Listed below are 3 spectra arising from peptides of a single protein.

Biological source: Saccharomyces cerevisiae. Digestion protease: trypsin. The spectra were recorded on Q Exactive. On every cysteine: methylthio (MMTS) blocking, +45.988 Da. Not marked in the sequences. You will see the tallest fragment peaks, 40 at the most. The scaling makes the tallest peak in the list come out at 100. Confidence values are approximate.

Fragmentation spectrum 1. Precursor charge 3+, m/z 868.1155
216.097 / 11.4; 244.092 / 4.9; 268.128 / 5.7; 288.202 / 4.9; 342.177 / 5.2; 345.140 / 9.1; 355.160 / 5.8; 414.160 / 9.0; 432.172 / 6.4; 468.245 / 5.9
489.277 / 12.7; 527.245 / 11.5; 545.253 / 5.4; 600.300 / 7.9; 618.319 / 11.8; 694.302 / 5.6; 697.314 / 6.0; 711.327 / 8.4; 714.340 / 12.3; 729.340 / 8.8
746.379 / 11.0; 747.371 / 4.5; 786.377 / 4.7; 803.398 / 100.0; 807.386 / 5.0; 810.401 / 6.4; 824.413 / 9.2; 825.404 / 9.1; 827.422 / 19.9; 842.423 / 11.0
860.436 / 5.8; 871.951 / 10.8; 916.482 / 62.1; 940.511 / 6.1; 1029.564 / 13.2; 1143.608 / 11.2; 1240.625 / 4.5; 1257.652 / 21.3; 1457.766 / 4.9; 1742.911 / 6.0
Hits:
- TNESITTIPSTSINNLIGQESNLR	99%
Matched peaks: 216.097 -> b2, 244.092 -> int. NE, 288.202 -> y2, 342.177 -> int. INN, 345.140 -> b3, 414.160 -> b4-18, 432.172 -> b4, 489.277 -> y4, 527.245 -> b5-18, 545.253 -> b5, 600.300 -> int. PSTSIN, 618.319 -> y5, 729.340 -> b7-18, 746.379 -> y6, 786.377 -> y7-17, 803.398 -> y7, 842.423 -> b8-18, 860.436 -> b8, 871.951 -> y16^2, 916.482 -> y8, 1029.564 -> y9, 1143.608 -> y10, 1240.625 -> y11-17, 1257.652 -> y11, 1457.766 -> y13, 1742.911 -> y16

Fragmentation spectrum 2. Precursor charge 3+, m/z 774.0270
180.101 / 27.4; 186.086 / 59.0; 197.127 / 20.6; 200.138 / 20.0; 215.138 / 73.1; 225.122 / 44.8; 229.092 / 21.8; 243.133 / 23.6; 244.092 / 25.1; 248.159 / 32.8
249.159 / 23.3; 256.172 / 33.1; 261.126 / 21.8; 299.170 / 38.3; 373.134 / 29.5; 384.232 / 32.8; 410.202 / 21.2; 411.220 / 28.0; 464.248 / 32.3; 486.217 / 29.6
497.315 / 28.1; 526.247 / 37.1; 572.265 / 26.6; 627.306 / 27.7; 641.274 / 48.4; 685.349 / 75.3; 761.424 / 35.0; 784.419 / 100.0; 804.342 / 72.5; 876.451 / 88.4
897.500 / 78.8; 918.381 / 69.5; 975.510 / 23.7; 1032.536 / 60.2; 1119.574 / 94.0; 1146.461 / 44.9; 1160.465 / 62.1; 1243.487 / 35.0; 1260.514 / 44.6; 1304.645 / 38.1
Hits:
- AKNEEIVLYNNNNYDDYTK	99%
Matched peaks: 200.138 -> b2, 215.138 -> int. EI-28, 225.122 -> int. EI-18, 229.092 -> int. NN, 243.133 -> int. EI, 244.092 -> int. NE, 248.159 -> y2, 373.134 -> int. NEE, 411.220 -> y3, 486.217 -> int. NEEI, 526.247 -> y4, 572.265 -> b5, 641.274 -> y5, 685.349 -> b6, 784.419 -> b7, 804.342 -> y6, 897.500 -> b8, 918.381 -> y7, 1146.461 -> y9, 1243.487 -> y10-17, 1260.514 -> y10

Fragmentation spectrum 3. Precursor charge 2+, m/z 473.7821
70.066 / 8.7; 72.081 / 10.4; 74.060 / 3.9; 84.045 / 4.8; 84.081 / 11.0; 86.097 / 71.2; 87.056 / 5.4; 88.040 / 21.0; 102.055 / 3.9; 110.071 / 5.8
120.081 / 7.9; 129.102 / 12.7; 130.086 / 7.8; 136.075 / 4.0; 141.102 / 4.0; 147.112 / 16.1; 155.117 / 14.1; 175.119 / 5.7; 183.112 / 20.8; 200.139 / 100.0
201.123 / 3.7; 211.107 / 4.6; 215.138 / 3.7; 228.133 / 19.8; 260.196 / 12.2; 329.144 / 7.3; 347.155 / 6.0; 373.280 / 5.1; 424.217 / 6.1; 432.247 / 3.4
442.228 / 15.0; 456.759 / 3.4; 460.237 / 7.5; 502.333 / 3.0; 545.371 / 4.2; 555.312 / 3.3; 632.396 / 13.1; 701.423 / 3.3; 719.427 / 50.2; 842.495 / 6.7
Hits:
- NLSSATLIK	99%
Matched peaks: 74.060 -> immonium T, 84.081 -> immonium K-17, 86.097 -> immonium L/I, 87.056 -> a1, 129.102 -> y1-18, 130.086 -> y1-17, 147.112 -> y1, 183.112 -> int. LS-18, 200.139 -> a2, 201.123 -> int. LS, 211.107 -> b2-17, 215.138 -> int. TL, 228.133 -> b2, 260.196 -> y2, 347.155 -> int. SSAT, 373.280 -> y3, 632.396 -> y6, 701.423 -> y7-18, 719.427 -> y7

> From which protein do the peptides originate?
SRP-independent targeting protein 1 (SND1, Q04007).

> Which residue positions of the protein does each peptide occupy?
TNESITTIPSTSINNLIGQESNLR (347-370), AKNEEIVLYNNNNYDDYTK (432-450), NLSSATLIK (600-608).

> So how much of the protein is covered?
covered=52; length=877 residues; coverage=6%